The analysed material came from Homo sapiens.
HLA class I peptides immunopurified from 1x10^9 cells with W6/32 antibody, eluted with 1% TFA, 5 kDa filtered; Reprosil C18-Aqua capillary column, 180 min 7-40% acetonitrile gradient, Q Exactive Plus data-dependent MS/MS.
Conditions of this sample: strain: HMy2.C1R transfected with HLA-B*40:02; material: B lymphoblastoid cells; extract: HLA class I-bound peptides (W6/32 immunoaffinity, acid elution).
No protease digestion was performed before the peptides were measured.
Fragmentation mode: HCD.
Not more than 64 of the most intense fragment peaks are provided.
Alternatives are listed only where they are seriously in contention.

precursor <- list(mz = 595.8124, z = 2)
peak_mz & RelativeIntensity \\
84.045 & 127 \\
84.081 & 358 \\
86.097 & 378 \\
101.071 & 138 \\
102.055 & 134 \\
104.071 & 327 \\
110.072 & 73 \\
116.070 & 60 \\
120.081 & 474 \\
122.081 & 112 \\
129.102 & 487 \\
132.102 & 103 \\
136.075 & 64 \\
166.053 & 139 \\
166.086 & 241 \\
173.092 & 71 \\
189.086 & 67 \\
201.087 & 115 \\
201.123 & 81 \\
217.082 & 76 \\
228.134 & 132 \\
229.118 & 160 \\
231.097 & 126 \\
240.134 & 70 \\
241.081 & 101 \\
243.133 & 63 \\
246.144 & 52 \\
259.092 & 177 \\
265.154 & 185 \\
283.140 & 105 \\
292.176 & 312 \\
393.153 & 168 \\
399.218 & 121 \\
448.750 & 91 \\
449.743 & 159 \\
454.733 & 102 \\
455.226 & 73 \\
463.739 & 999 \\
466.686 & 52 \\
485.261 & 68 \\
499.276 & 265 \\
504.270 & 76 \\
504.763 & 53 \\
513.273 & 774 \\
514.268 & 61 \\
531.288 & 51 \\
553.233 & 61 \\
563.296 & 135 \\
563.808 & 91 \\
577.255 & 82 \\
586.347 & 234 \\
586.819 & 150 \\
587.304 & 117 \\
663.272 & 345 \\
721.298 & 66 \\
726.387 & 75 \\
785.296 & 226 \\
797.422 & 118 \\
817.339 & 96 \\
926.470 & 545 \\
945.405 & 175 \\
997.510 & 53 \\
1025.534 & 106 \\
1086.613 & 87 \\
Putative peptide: KERGPSAAEVF
Confidence: probable, 90%
Modified residues: none; Elemental formula: C52H83N15O17; Calculated mass: 1189.6091 Da; Precursor error: +0.9 ppm; Share of listed intensity explained: 43%; Bonds covered: 4 of 10
Fragment matches: y1 at 166.09; y2 at 265.15; b7 at 726.39; b8 at 797.42; b8^2 at 399.22; b9 at 926.47; b9^2 at 463.74; b10 at 1025.53; b10^2 at 513.27; b2-H2O at 240.13; b9-H2O^2 at 454.73; b9-NH3^2 at 455.23; b10-H2O^2 at 504.27; b10-NH3^2 at 504.76; prec-NH3^2 at 587.30; Imm-E-H2O at 84.05; Imm-K-NH3 at 84.08; Imm-E at 102.06; Imm-F at 120.08